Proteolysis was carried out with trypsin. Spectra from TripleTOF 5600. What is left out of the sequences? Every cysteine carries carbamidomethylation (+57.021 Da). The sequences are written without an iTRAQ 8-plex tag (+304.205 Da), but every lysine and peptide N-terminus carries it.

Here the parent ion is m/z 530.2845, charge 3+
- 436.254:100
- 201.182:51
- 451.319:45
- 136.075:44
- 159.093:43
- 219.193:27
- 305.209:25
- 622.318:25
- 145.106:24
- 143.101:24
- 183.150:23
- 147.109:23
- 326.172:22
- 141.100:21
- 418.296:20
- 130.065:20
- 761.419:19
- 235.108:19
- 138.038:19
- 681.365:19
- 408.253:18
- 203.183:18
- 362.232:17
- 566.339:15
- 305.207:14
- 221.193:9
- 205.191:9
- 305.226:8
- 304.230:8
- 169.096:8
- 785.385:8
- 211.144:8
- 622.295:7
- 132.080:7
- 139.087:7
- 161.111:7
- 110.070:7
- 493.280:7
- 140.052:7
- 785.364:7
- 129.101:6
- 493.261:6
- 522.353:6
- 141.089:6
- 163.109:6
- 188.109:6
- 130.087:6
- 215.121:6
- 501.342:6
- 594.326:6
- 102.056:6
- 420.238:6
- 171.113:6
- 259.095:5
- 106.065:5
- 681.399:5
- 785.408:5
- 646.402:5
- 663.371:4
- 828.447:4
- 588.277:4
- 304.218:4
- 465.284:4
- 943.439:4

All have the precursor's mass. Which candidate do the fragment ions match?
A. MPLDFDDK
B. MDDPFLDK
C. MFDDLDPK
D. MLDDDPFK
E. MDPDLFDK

MPLDFDDK, choice A. Matches (b and y ions) = 7 for A, 3 for B, 2 for C, 2 for D and 3 for E.

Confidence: 0.99
What each peak is:
436.254  b1
451.319  y1
326.172  int PLD
761.419  b4
681.365  y3
408.253  a1
566.339  y2
646.402  b3
663.371  y3-H2O
828.447  y4